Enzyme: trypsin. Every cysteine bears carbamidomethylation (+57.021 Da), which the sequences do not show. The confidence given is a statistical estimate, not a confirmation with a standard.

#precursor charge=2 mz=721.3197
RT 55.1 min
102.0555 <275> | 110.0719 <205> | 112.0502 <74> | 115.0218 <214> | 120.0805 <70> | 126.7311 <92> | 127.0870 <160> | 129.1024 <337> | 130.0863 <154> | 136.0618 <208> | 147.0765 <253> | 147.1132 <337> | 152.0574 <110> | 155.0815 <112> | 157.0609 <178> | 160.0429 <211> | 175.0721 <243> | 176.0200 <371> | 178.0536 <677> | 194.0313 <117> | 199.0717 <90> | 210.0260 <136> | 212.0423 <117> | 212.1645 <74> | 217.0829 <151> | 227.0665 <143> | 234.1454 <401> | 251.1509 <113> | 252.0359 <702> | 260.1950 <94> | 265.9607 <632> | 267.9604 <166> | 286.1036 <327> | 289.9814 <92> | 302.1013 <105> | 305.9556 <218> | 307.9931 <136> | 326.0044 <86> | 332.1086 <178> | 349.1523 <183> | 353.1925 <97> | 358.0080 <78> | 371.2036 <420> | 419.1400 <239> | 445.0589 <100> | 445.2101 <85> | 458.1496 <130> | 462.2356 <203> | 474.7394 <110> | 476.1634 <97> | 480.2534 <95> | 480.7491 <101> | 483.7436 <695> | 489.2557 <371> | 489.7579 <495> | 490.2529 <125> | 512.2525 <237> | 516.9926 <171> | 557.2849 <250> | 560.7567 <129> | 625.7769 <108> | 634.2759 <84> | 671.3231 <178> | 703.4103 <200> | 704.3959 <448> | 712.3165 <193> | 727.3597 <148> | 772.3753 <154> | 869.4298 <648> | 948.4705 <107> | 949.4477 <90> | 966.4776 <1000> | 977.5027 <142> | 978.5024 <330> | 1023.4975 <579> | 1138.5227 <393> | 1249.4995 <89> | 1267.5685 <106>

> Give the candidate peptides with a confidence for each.
SSEDGPPTNWHSK
Certainty: confident

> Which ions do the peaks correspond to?
966.4776 y8; 483.7436 y8++; 869.4298 y7; 1023.4975 y9; 371.2036 y3; 234.1454 y2; 1138.5227 y10; 147.1132 y1; 129.1024 y1-H2O; 286.1036 b3-H2O; 102.0555 imm(E); 147.0765 a2; 557.2849 y4; 175.0721 b2; 419.1400 b4; 512.2525 y9++; 110.0719 imm(H); 712.3165 precursor-H2O++; 332.1086 SED internal; 157.0609 b2-H2O; 671.3231 y5; 127.0870 GP-CO internal; 130.0863 y1-NH3; 772.3753 y6; 217.0829 SE internal; 458.1496 b5-H2O; 560.7567 y10-H2O++; 155.0815 GP internal; 474.7394 y8-H2O++; 625.7769 y11-NH3++; 948.4705 y8-H2O; 1267.5685 y11; 476.1634 b5; 353.1925 y3-H2O; 199.0717 SE-H2O internal; 949.4477 y8-NH3

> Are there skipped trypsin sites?
None present.